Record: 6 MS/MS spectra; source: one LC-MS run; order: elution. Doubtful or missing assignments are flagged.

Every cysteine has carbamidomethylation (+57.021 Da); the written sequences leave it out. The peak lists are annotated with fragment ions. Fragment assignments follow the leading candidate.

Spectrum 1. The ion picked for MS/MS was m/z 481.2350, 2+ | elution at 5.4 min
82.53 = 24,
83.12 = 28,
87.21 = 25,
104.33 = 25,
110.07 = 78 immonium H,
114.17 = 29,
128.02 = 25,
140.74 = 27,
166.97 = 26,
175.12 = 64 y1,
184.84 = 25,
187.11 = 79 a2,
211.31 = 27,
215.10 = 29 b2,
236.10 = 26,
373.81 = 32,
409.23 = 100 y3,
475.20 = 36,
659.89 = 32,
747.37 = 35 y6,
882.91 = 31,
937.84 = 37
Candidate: DVNSHPHR [80%]
Neutral mass: 960.455 Da

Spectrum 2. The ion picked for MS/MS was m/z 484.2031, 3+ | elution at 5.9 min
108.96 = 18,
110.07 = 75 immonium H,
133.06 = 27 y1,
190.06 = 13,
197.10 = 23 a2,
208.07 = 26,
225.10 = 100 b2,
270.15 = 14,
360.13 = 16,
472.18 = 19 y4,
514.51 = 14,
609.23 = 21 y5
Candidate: SHSSLQSDHSDHN [90%]
Intensity explained: 72%
Neutral mass: 1449.587 Da

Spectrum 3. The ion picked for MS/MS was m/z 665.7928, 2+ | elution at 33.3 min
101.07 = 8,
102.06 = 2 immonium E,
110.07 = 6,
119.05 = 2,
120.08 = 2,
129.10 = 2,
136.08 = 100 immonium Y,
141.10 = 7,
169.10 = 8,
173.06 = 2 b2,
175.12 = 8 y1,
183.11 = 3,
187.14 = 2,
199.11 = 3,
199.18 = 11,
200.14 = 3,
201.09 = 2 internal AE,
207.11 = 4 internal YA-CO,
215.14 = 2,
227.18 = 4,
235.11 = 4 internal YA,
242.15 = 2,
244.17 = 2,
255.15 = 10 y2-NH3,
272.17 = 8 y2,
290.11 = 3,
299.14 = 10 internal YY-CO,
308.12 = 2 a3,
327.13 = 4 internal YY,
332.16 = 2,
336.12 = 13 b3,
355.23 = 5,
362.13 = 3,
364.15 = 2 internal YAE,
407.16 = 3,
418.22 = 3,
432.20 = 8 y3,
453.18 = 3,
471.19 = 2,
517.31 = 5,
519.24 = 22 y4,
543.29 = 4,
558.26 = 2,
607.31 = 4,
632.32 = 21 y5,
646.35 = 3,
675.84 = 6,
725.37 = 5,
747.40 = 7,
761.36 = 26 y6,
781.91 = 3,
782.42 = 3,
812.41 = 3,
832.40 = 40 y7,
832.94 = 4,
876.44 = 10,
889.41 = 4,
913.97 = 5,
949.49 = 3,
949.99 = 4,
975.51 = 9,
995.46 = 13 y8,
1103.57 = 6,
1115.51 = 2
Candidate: GDYYAEISCPR [99%]
Intensity explained: 62%
Neutral mass: 1329.571 Da

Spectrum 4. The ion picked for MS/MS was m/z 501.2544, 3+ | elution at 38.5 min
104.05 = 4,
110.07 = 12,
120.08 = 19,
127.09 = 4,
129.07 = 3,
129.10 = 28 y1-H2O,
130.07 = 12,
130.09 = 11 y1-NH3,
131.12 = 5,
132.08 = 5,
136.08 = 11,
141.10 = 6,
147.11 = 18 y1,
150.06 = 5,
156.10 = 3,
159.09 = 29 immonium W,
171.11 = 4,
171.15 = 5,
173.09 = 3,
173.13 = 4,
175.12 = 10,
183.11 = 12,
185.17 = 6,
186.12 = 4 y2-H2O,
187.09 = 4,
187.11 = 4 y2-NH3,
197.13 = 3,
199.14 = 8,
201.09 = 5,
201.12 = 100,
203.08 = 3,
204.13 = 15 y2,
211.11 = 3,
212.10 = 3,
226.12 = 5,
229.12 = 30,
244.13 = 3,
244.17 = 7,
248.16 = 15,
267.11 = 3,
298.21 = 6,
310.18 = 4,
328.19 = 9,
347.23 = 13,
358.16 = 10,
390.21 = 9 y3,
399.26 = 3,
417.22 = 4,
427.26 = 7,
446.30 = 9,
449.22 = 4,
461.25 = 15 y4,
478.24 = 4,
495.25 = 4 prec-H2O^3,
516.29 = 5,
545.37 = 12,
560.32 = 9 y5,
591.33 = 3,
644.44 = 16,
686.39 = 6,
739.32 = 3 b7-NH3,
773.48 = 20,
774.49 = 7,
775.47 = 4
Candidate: QEDKPTGWVAWGK [90%]
Intensity explained: 24%
Neutral mass: 1500.741 Da
Probably mixed in: DLEVVVVTK, 2+, precursor 501.30. Ions: b2 229.12, y2 248.16, y3 347.23, b3 358.16, y4 446.30, y5 545.37, y6 644.44, y7 773.48

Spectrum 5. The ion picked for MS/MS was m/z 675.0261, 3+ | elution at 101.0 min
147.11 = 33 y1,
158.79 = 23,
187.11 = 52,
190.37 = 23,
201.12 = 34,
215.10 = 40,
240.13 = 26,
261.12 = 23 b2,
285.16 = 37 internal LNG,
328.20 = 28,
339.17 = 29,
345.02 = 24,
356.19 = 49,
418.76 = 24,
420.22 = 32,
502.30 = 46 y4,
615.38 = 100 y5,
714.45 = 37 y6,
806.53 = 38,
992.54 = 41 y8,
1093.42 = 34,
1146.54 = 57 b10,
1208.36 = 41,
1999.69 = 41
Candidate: YPLELNGMLDYVLNQLK [90%]
Intensity explained: 41%
Neutral mass: 2022.056 Da

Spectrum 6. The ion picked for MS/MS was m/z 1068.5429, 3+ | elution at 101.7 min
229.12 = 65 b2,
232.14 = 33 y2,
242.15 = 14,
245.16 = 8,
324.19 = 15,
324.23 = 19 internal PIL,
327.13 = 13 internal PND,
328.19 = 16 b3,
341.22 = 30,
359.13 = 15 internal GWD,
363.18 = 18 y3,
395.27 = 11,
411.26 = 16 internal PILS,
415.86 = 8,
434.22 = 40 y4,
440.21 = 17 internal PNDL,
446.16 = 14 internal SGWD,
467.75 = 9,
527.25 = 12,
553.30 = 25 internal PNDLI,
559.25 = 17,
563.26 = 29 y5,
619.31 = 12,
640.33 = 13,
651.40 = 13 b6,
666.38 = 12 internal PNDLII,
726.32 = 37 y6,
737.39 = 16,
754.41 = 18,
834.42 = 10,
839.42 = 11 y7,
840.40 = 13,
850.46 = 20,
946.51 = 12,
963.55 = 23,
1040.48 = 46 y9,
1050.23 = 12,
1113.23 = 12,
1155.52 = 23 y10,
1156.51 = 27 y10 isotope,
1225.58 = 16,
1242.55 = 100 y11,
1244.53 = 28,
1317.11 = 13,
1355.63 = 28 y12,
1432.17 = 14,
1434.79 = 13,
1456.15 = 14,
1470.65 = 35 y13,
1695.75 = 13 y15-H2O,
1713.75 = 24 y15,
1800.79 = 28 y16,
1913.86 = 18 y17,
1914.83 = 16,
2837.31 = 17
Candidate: DIVPILSPNDLIISGWDISDSNLYEAMGR [99%]
Intensity explained: 64%
Neutral mass: 3202.607 Da

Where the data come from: Peptides were produced with trypsin as the protease. Fragmentation used: HCD.